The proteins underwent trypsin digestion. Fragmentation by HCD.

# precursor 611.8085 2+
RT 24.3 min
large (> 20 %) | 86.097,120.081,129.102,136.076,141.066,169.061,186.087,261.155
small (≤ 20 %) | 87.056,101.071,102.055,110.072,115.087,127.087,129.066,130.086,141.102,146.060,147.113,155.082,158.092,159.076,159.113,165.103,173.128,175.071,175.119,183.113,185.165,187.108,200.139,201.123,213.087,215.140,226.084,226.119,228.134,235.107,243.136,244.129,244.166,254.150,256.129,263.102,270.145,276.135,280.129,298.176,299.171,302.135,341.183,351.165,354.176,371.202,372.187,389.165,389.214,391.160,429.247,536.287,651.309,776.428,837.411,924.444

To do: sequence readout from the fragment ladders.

Taking the precursor at m/z 611.8085 with its charge of 2+, we get a neutral mass of 1221.602 Da.

For the y series, read from the C-terminus and start from water plus a proton (19.018):
y1 147.113: +128.095 = K
y2 261.155: +114.042 = N
y3 389.214: +128.059 = Q
y4 536.287: +147.073 = F
y5 651.309: +115.022 = D
y7 837.411: +186.102 = a mass that would fit S + V
y8 924.444: +87.033 = S
What remains between the final y ion and the whole peptide (MH+)? 298.17 = an unresolved gap

b series, read from the N-terminus, starting from a proton (1.007):
b2 186.087: +185.080 = a mass that would fit A + N, or G + Q
b3 299.171: +113.084 = L/I

Reading, N- to C-terminus: [gap 185.080]LS[gap 186.102]DFQNK (unresolved stretches are given as masses). Mass does not tell L from I, so L stands for either.

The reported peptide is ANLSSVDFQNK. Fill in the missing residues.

AN accounts for the 185.080 gap (calc. 185.080).
SV accounts for the 186.102 gap (calc. 186.100).
Total: 1221.599 Da calculated, 1221.602 Da from the precursor.

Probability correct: 99%
Marked peaks: 86.097 [imm L/I], 87.056 [imm N], 101.071 [imm Q], 120.081 [imm F], 129.102 [y1-H2O], 130.086 [y1-NH3], 147.113 [y1], 158.092 [a2], 159.113 [int(SV-CO)], 169.061 [b2-NH3], 173.128 [int(LS-CO)], 175.071 [int(SS)], 183.113 [int(LS-H2O)], 186.087 [b2], 187.108 [int(SV)], 200.139 [int(NL-CO)], 201.123 [int(LS)], 228.134 [int(NL)], 235.107 [int(DF-CO)], 244.129 [y2-NH3], 261.155 [y2], 263.102 [int(DF)], 276.135 [int(FQ)], 299.171 [b3], 302.135 [int(SVD)], 371.202 [y3-H2O], 372.187 [y3-NH3], 389.165 [int(SSVD)], 389.214 [y3], 391.160 [int(DFQ)], 536.287 [y4], 651.309 [y5], 837.411 [y7], 924.444 [y8]